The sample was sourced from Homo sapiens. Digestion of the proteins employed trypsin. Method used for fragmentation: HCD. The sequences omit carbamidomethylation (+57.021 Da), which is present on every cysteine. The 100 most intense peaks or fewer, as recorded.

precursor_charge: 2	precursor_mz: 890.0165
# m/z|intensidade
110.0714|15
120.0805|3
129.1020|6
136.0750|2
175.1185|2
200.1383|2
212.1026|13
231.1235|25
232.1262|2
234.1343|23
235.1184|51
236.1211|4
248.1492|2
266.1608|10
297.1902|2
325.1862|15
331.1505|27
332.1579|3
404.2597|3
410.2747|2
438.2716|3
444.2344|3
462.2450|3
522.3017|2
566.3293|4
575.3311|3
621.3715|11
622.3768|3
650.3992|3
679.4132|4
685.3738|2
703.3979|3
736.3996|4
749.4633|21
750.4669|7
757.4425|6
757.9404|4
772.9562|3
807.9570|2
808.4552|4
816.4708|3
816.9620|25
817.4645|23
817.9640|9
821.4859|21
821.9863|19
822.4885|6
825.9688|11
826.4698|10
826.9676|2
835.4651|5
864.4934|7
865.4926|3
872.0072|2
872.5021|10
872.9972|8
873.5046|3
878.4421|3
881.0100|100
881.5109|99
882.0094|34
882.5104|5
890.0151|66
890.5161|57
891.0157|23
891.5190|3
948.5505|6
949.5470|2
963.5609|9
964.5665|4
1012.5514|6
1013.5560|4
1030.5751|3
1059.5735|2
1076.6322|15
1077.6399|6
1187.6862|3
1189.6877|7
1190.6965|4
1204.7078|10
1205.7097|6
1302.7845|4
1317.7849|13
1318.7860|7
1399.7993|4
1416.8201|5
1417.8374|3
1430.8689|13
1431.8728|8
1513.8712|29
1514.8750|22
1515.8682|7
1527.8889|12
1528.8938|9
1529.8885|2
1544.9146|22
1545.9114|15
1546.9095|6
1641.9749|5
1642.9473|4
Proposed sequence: HPNILQLVDVFVTRK
Confidence: 99%
Not ruled out: none
Modified residues: none
Molecular formula: C82H135N23O21
Matched intensity: 77%
Protein: CaM kinase-like vesicle-associated protein (CAMKV, Q8NCB2)
Protein positions: 79-93
Residues the ladder does not order: F11-V12, T13-R14
Identified fragments: 110.0714 is imm H; 120.0805 is imm F; 129.1020 is y1-H2O; 212.1026 is int PN; 235.1184 is b2; 236.1211 is b2+i; 325.1862 is int PNI; 331.1505 is b3-H2O; 404.2597 is y3; 438.2716 is int PNIL; 444.2344 is b4-H2O; 462.2450 is b4; 566.3293 is int PNILQ; 575.3311 is b5; 650.3992 is y5; 679.4132 is int PNILQL; 685.3738 is b6-H2O; 703.3979 is b6; 749.4633 is y6; 750.4669 is y6+i; 772.9562 is y13²⁺; 807.9570 is b14-H2O²⁺; 808.4552 is b14-NH3²⁺; 816.4708 is b7; 816.9620 is b14²⁺; 817.4645 is b14²⁺+i; 817.9640 is b14²⁺+2i; 821.4859 is y14²⁺; 821.9863 is y14²⁺+i; 822.4885 is y14²⁺+2i; 864.4934 is y7; 865.4926 is y7+i; 881.0100 is precursor-H2O²⁺; 881.5109 is precursor-H2O²⁺+i; 882.0094 is precursor-H2O²⁺+2i; 882.5104 is precursor-H2O²⁺+3i; 890.0151 is precursor²⁺; 890.5161 is precursor²⁺+i; 891.0157 is precursor²⁺+2i; 891.5190 is precursor²⁺+3i; 963.5609 is y8; 964.5665 is y8+i; 1012.5514 is b9-H2O; 1013.5560 is b9-H2O+i; 1030.5751 is b9; 1076.6322 is y9; 1077.6399 is y9+i; 1187.6862 is y10-NH3; 1204.7078 is y10; 1205.7097 is y10+i; 1317.7849 is y11; 1318.7860 is y11+i; 1430.8689 is y12; 1431.8728 is y12+i; 1527.8889 is y13-NH3; 1528.8938 is y13-NH3+i; 1529.8885 is y13-NH3+2i; 1544.9146 is y13; 1545.9114 is y13+i; 1546.9095 is y13+2i; 1641.9749 is y14